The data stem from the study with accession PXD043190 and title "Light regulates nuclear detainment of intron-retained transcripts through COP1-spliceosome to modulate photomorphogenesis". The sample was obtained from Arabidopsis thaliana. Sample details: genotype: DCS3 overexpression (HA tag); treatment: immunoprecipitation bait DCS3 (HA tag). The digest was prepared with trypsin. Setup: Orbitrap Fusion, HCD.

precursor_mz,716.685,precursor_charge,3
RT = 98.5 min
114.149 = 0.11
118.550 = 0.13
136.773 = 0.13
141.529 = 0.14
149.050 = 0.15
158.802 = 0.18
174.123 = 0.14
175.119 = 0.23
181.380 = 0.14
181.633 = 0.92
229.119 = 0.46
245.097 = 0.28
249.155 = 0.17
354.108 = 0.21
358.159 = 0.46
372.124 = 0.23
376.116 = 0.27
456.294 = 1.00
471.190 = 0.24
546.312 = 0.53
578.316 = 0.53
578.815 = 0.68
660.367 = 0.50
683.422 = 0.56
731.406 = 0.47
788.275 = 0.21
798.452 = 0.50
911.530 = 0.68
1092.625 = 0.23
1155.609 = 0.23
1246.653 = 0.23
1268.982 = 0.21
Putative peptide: IDEMYQVNPM(ox)LDNLPAIR (90%)
Modifications: oxidation on M10; Intensity explained: 60%; Backbone bonds with an ion: 8 of 17; Order not shown by the fragments: I1-D2, M4-N8, P9-M10, N13-L14, P15-I17
Peaks accounted for: y4+ 456.29, y10++ iso1 578.82, y8+ 911.53, y6+ 683.42, y10-CH4SO++ 546.31, y10++ 578.32, y7+ 798.45, b2+ 229.12, b3+ 358.16, internal PM(ox) 245.10, internal DEM 376.12, b4-H2O+ 471.19, y1+ 175.12, y10+ 1155.61